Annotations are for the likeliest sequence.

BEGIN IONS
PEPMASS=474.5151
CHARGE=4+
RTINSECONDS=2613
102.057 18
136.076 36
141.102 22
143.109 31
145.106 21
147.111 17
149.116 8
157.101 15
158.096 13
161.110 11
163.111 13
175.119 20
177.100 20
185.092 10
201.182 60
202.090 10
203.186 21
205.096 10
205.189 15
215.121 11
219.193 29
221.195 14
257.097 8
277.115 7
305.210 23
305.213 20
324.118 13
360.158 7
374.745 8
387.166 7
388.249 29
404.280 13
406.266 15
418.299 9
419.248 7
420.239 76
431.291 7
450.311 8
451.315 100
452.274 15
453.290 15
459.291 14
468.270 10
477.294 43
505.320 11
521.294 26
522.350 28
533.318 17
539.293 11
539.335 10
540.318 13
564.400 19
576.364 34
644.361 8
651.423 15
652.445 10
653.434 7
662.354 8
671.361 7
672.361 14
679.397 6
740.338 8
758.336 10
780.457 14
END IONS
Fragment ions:
- 451.315: y1
- 522.350: y2
- 420.239: y5(2+)
- 477.294: b2
- 576.364: b3
- 780.457: b5
- 505.320: y2-17
- 459.291: b2-18
- 305.210: whole tag
Candidate peptides:
* (+304.21)-TAVFGFETSEAK(+304.21) - secure
Chemical formula: C72[13C]14H135N19[15N]2O26; Calculated mass: 1894.0298 Da; Precursor error: +0.8 ppm; Intensity explained: 30%; Bond coverage: 6 of 11; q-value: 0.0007; Protein match: Major vault protein (MVP, Q14764); Position in protein: 601-612; Precursor neutral mass: 1894.031 Da; Order not fixed by the main ion series: T1-A2, F4-G5, F6-E7, T8-E10

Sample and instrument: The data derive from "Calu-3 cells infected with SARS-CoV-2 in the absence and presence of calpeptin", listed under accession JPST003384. Source organism: Homo sapiens. Conditions of this sample: strain: Calu-3; material: cells. The proteins were cleaved with trypsin. Spectrometer: TripleTOF 5600.